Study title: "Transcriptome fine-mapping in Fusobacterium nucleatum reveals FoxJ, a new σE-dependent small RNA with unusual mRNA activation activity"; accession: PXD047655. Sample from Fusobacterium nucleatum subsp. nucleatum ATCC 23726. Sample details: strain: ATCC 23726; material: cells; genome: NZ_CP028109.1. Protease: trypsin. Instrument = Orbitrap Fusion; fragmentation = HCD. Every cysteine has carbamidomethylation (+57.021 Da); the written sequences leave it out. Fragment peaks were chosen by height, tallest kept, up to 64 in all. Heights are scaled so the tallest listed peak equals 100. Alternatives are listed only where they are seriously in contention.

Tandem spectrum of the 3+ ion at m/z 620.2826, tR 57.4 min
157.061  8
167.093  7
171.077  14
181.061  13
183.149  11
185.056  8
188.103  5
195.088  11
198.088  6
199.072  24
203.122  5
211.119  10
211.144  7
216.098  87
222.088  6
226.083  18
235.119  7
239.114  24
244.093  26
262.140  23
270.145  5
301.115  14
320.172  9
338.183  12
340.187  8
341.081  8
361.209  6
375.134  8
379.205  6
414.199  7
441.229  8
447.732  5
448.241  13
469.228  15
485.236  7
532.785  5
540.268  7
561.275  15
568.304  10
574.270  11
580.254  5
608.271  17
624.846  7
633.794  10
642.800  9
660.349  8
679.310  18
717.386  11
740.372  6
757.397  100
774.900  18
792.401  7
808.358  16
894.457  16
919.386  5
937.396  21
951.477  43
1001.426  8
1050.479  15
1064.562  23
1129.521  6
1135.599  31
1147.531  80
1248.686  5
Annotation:
| m/z | ion |
|---|---|
| 262.140 | y2 |
| 361.209 | y3 |
| 448.241 | y4 |
| 608.271 | y5 |
| 679.310 | y6 |
| 808.358 | y7 |
| 937.396 | y8 |
| 1050.479 | y9 |
| 1147.531 | y10 |
| 574.270 | y10^2 |
| 642.800 | y11^2 |
| 244.093 | b2 |
| 375.134 | b3 |
| 919.386 | y8-18 |
| 1129.521 | y10-18 |
| 633.794 | y11-18^2 |
| 226.083 | b2-18 |
| 216.098 | a2 |
| 320.172 | internal VTH-18 |
| 338.183 | internal VTH |
| 340.187 | internal PLE |
| 469.228 | internal MVTH |
| 540.268 | internal PLEEA |
Call: NEMVTHPLEEACSVDK 99%
Chemical formula: C76H123N21O29S2
Monoisotopic mass: 1857.8237 Da
Error: +1.2 ppm
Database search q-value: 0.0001
Protein: ATP-dependent 6-phosphofructokinase (pfkA, Q8RG98)
Protein's organism: Fusobacterium nucleatum
Precursor neutral mass: 1857.826 Da